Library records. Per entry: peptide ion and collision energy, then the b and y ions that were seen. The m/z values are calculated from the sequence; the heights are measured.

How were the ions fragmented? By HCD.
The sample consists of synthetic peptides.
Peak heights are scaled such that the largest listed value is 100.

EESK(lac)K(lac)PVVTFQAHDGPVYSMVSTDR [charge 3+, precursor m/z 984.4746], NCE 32
```
[175.119]=81 = y1
[259.092]=17 = b2
[290.146]=15 = y2
[422.208]=1 = b6(2+)
[478.226]=15 = y4
[521.277]=3 = b8(2+)
[529.253]=3 = y9(2+)
[577.294]=19 = y5
[663.803]=2 = y12(2+)
[732.333]=5 = y13(2+)
[746.357]=14 = b5
[795.367]=11 = y7
[899.436]=4 = b15(2+)
[905.415]=7 = y16(2+)
[955.939]=20 = y17(2+)
[958.430]=18 = y8
[997.497]=7 = b17(2+)
[1005.473]=34 = y18(2+)
[1103.533]=100 = y20(2+)
[1142.594]=1 = b9
[1154.551]=14 = y10
[1203.592]=3 = y21(2+)
[1211.573]=23 = y11
[1289.662]=7 = b10
[1326.599]=12 = y12
[1347.166]=4 = y23(2+)
[1463.658]=14 = y13
[1534.695]=13 = y14
[1910.870]=1 = y17
```

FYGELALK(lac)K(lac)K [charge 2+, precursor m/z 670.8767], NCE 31
```
[147.113]=73 = y1
[311.139]=57 = b2
[347.229]=64 = y2
[368.160]=25 = b3
[422.779]=4 = y6(2+)
[497.203]=8 = b4
[547.345]=35 = y3
[660.429]=35 = y4
[681.324]=1 = b6
[731.466]=64 = y5
[794.408]=7 = b7
[844.550]=41 = y6
[973.593]=21 = y7
[1030.614]=100 = y8
[1193.678]=15 = y9
```

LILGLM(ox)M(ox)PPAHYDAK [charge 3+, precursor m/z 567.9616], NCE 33
```
[147.113]=50 = y1
[218.150]=49 = y2
[227.175]=48 = b2
[333.177]=10 = y3
[449.725]=19 = y8(2+)
[596.760]=14 = y10(2+)
[738.355]=16 = y13(2+)
[801.389]=14 = y7
[898.442]=100 = y8
```

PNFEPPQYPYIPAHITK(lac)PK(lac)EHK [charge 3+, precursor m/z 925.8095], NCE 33
```
[147.113]=19 = y1
[212.103]=100 = b2
[284.172]=21 = y2
[359.171]=55 = b3
[488.214]=29 = b4
[585.267]=7 = b5
[631.349]=10 = y9(2+)
[710.383]=67 = y5
[715.394]=23 = y11(2+)
[810.378]=12 = b7
[901.994]=15 = y14(2+)
[910.499]=11 = y6
[973.441]=13 = b8
[983.525]=11 = y15(2+)
[1011.547]=34 = y7
[1047.555]=8 = y16(2+)
[1082.049]=8 = b18(2+)
[1096.081]=10 = y17(2+)
[1124.631]=15 = y8
[1144.607]=61 = y18(2+)
[1233.557]=7 = b10
[1429.780]=58 = y11
[1802.980]=10 = y14
```

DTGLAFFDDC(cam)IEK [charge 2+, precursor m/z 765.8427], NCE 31
```
[147.113]=23 = y1
[217.082]=23 = b2
[274.103]=100 = b3
[276.155]=25 = y2
[387.187]=31 = b4
[389.239]=12 = y3
[458.225]=45 = b5
[537.234]=3 = y8(2+)
[549.270]=24 = y4
[605.293]=7 = b6
[664.297]=29 = y5
[708.329]=2 = y12(2+)
[779.324]=26 = y6
[926.392]=61 = y7
[1073.461]=88 = y8
[1142.446]=2 = b10
[1144.498]=83 = y9
[1257.582]=3 = y10
[1314.604]=7 = y11
```

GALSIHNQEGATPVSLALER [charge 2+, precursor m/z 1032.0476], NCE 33
```
[175.119]=94 = y1
[242.150]=18 = b3
[304.162]=16 = y2
[329.182]=29 = b4
[417.246]=8 = y3
[488.283]=19 = y4
[579.325]=38 = b6
[688.399]=25 = y6
[693.368]=28 = b7
[811.418]=77 = y15(2+)
[821.426]=17 = b8
[867.960]=7 = y16(2+)
[884.520]=78 = y8
[911.476]=8 = y17(2+)
[950.469]=17 = b9
[985.568]=38 = y9
[1056.605]=14 = y10
[1078.528]=15 = b11
[1113.626]=95 = y11
[1179.575]=16 = b12
[1242.669]=65 = y12
[1370.727]=56 = y13
[1484.770]=100 = y14
[1621.829]=47 = y15
```

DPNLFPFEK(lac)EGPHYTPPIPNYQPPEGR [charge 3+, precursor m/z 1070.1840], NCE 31
```
[175.119]=9 = y1
[213.087]=25 = b2
[232.140]=10 = y2
[278.148]=3 = y5(2+)
[327.130]=63 = b3
[440.214]=100 = b4
[458.236]=2 = y4
[529.257]=9 = y9(2+)
[555.289]=35 = y5
[587.282]=63 = b5
[682.852]=19 = y12(2+)
[683.347]=20 = y6
[722.343]=1 = b12(2+)
[831.404]=1 = b7
[846.410]=3 = y7
[960.446]=7 = b8
[960.453]=7 = y8
[960.474]=7 = y17(2+)
[971.455]=1 = b16(2+)
[1019.981]=1 = b17(2+)
[1024.995]=3 = y18(2+)
[1057.506]=35 = y9
[1076.523]=1 = b18(2+)
[1125.049]=3 = b19(2+)
[1125.053]=3 = y19(2+)
[1170.590]=2 = y10
[1189.574]=4 = y20(2+)
[1263.108]=4 = y21(2+)
[1263.602]=7 = b21(2+)
[1267.643]=3 = y11
[1289.605]=2 = b10
[1311.635]=88 = y22(2+)
[1364.696]=39 = y12
[1385.169]=40 = y23(2+)
[1441.711]=2 = y24(2+)
[1465.743]=17 = y13
[1489.206]=2 = b25(2+)
[1498.733]=2 = y25(2+)
[1628.807]=2 = y14
[1919.940]=3 = y17
```

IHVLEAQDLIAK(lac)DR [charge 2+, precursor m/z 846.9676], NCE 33
```
[175.119]=15 = y1
[251.150]=100 = b2
[290.146]=3 = y2
[350.219]=72 = b3
[463.303]=8 = b4
[490.262]=5 = y3
[561.299]=13 = y4
[592.345]=7 = b5
[663.382]=5 = b6
[674.383]=9 = y5
[787.467]=22 = y6
[790.426]=19 = y13(2+)
[791.441]=3 = b7
[902.494]=13 = y7
[906.468]=4 = b8
[1019.552]=5 = b9
[1030.553]=19 = y8
[1101.590]=42 = y9
[1132.636]=2 = b10
[1203.673]=1 = b11
[1230.632]=47 = y10
[1343.717]=89 = y11
[1442.785]=81 = y12
```

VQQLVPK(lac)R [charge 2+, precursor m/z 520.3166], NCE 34
```
[175.119]=14 = y1
[228.134]=37 = b2
[286.182]=1 = y4(2+)
[356.193]=17 = b3
[375.235]=2 = y2
[469.277]=5 = b4
[470.782]=1 = y7(2+)
[472.288]=79 = y3
[568.345]=1 = b5
[571.356]=38 = y4
[684.440]=51 = y5
[812.499]=100 = y6
[940.557]=2 = y7
```

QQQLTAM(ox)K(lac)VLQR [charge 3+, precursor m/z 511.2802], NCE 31
```
[175.119]=100 = y1
[208.634]=11 = y3(2+)
[257.124]=15 = b2
[303.178]=30 = y2
[358.227]=17 = y5(2+)
[385.183]=12 = b3
[416.262]=92 = y3
[431.744]=28 = y6(2+)
[467.263]=9 = y7(2+)
[498.267]=39 = b4
[515.330]=86 = y4
[517.787]=2 = y8(2+)
[599.315]=6 = b5
[670.352]=9 = b6
[715.446]=47 = y5
[817.387]=1 = b7
[862.482]=12 = y6
[933.519]=4 = y7
[1017.503]=1 = b8
```

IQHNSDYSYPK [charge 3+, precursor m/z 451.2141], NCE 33
```
[147.113]=23 = y1
[242.150]=1 = b2
[244.166]=100 = y2
[247.130]=2 = b4(2+)
[290.646]=2 = b5(2+)
[329.166]=1 = y5(2+)
[348.159]=5 = b6(2+)
[379.209]=8 = b3
[407.229]=13 = y3
[493.252]=2 = b4
[494.261]=20 = y4
[555.746]=3 = y9(2+)
[580.284]=2 = b5
[603.265]=2 = b10(2+)
[657.324]=14 = y5
[695.311]=10 = b6
[772.351]=5 = y6
[858.374]=2 = b7
[859.383]=6 = y7
[945.406]=1 = b8
[973.426]=9 = y8
```

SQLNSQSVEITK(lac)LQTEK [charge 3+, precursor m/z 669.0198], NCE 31
```
[147.113]=65 = y1
[216.098]=100 = b2
[276.155]=18 = y2
[309.676]=3 = y5(2+)
[329.182]=31 = b3
[377.203]=69 = y3
[409.735]=11 = y6(2+)
[443.225]=38 = b4
[460.258]=35 = y7(2+)
[505.262]=50 = y4
[516.800]=1 = y8(2+)
[530.257]=18 = b5
[618.346]=87 = y5
[658.315]=12 = b6
[745.348]=37 = b7
[818.462]=57 = y6
[844.416]=9 = b8
[919.509]=85 = y7
[959.510]=1 = y16(2+)
[1032.594]=44 = y8
[1086.543]=6 = b10
[1161.636]=46 = y9
[1187.590]=7 = b11
[1260.705]=3 = y10
[1347.737]=15 = y11
[1562.827]=1 = y13
```

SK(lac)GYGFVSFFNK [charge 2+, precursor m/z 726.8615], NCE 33
```
[147.113]=12 = y1
[261.156]=37 = y2
[288.155]=68 = b2
[345.177]=76 = b3
[408.224]=46 = y3
[508.240]=3 = b4
[555.293]=26 = y4
[565.262]=2 = b5
[583.287]=3 = y10(2+)
[642.325]=57 = y5
[712.330]=3 = b6
[741.393]=23 = y6
[888.461]=14 = y7
[898.430]=1 = b8
[945.483]=56 = y8
[1108.546]=20 = y9
[1165.568]=100 = y10
```

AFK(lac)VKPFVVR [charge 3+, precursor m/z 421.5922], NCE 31
```
[175.119]=47 = y1
[219.113]=13 = b2
[274.187]=9 = y2
[309.192]=26 = y5(2+)
[323.700]=1 = b5(2+)
[373.240]=27 = y6(2+)
[419.229]=20 = b3
[422.774]=6 = y7(2+)
[518.297]=1 = b4
[520.324]=12 = y4
[522.832]=87 = y8(2+)
[596.366]=28 = y9(2+)
[617.377]=100 = y5
[745.472]=32 = y6
[844.540]=13 = y7
[890.513]=1 = b7
```